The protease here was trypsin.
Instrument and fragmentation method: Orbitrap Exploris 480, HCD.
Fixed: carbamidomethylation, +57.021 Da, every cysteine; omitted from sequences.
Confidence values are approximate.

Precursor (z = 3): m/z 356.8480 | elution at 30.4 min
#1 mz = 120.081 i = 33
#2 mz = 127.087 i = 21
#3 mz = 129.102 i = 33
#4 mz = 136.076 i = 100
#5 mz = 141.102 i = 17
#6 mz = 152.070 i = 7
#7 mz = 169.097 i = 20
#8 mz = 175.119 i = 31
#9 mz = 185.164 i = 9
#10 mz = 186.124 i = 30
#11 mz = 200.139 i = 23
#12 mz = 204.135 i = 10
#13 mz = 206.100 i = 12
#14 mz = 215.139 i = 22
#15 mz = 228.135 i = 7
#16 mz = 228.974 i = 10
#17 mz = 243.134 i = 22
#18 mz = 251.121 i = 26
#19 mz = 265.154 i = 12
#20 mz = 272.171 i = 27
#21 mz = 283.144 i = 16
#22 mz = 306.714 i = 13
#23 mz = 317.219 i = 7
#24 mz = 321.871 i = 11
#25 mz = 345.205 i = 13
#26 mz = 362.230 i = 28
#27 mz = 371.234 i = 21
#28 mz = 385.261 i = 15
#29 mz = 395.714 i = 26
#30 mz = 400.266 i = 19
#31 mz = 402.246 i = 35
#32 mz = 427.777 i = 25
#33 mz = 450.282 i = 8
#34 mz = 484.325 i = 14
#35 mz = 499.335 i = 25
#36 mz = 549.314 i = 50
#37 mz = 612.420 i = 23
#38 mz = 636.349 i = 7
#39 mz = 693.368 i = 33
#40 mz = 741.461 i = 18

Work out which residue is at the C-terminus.
It is arginine (R).

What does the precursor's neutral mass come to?
Evaluating 3 × (m/z − 1.00728) gives 1067.522 Da.

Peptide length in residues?
9 residues.

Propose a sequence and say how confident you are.
MFPGADFKR
How sure: almost certain
Competing matches: none close

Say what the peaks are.
175.119 is y_1+ | 450.282 is y_3+ | 636.349 is y_5+ | 693.368 is y_6+ | 395.714 is y_7++ | 251.121 is a_2+ | 120.081 is imm F

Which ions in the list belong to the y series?
y1, y3, y5, y6 and y7.